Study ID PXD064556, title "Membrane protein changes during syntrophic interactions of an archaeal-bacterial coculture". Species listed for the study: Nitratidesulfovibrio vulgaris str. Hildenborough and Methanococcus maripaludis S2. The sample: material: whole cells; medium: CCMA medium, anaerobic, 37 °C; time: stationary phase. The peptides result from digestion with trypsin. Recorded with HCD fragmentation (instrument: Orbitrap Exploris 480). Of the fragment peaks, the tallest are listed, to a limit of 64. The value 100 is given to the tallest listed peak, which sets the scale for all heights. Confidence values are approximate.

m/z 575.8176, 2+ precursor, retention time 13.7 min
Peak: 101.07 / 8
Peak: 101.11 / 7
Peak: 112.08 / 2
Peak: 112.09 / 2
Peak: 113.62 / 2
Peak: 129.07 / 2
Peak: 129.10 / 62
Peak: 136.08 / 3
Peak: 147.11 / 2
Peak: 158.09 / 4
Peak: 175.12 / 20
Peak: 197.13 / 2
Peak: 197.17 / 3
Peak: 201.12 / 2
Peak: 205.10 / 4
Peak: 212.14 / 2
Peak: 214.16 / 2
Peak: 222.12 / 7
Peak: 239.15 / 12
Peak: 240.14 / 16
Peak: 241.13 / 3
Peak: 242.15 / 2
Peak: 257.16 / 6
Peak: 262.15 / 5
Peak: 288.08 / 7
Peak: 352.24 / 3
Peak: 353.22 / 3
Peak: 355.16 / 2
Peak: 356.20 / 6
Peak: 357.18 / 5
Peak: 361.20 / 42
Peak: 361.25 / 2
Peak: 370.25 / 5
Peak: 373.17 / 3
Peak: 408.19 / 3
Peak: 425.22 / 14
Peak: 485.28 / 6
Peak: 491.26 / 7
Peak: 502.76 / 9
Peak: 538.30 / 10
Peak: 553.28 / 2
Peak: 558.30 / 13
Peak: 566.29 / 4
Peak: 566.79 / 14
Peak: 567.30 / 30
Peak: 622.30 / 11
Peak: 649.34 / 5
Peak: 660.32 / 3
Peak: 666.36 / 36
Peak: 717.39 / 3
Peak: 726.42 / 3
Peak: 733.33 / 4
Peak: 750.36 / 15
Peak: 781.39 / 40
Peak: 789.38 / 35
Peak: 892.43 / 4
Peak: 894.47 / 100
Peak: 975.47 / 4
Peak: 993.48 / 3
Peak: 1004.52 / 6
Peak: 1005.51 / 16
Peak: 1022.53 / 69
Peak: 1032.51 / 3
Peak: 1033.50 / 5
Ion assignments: 894.47 y7; 1022.53 y8; 781.39 y6; 666.36 y5; 567.30 precursor-NH3²⁺; 175.12 y1; 1005.51 y8-NH3; 240.14 b2-NH3; 425.22 y3; 239.15 b2-H2O; 538.30 y4; 502.76 y8-H2O²⁺; 101.07 immonium Q; 101.11 a1; 1004.52 y8-H2O; 257.16 b2; 485.28 b4; 262.15 y2; 357.18 int. QLD; 370.25 b3; 649.34 y5-NH3; 158.09 y1-NH3; 726.42 b6; 136.08 immonium Y; 352.24 b3-H2O; 353.22 b3-NH3; 408.19 y3-NH3; 112.09 immonium R-NH3
Proposed peptides:
#1 KQLDQIYSR - 99%
PTMs: none
Formula: C50H83N15O16
Matched intensity: 61%
Bond coverage: 8 of 8
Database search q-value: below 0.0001
From protein: Ribonuclease G (DVU_3055, Q726Q1)
Residues: 283-291
Measured neutral mass: 1149.621 Da
Residues the ladder does not order: none